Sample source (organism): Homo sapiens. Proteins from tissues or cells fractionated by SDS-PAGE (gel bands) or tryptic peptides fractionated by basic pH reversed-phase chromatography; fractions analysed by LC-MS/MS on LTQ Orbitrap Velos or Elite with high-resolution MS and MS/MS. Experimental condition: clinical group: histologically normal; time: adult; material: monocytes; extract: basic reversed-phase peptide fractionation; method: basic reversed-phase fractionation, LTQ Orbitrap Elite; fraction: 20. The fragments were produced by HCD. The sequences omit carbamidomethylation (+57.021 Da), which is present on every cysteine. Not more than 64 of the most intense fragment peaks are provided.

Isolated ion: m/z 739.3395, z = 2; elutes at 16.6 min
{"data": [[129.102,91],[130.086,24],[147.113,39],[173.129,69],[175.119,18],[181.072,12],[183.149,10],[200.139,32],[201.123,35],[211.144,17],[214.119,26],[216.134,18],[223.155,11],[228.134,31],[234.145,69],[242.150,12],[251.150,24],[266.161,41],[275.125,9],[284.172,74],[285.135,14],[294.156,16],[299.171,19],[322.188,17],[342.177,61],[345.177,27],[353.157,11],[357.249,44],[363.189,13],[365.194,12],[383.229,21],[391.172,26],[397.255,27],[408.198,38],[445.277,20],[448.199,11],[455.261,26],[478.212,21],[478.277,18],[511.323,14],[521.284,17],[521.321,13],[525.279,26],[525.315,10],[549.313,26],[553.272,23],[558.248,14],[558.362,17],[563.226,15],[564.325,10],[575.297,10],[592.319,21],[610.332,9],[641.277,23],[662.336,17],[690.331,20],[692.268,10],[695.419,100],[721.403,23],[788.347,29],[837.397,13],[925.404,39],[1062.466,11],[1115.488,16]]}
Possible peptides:
1. SLTNHHFYDESK | near certain
Mods: none
Chemical formula: C65H92N18O22
Calculated mass: 1476.6634 Da
Precursor error: +0.7 ppm
Backbone bonds with an ion: 9 of 11
Observed mass: 1476.664 Da
Stretches of unproven order: S1-L2, T3-N4
Peak identities:
- y1-18, 129.102
- y1-17, 130.086
- y1, 147.113
- a2, 173.129
- b2, 201.123
- y2-18, 216.134
- y2, 234.145
- y3-18, 345.177
- TNH internal, 353.157
- y3, 363.189
- HFY internal, 448.199
- y4, 478.212
- a5, 525.279
- b5, 553.272
- b9^2, 558.248
- HFYD internal, 563.226
- y5, 641.277
- a6, 662.336
- b6, 690.331
- y6, 788.347
- b7, 837.397
- y7, 925.404
- y8, 1062.466
- b9, 1115.488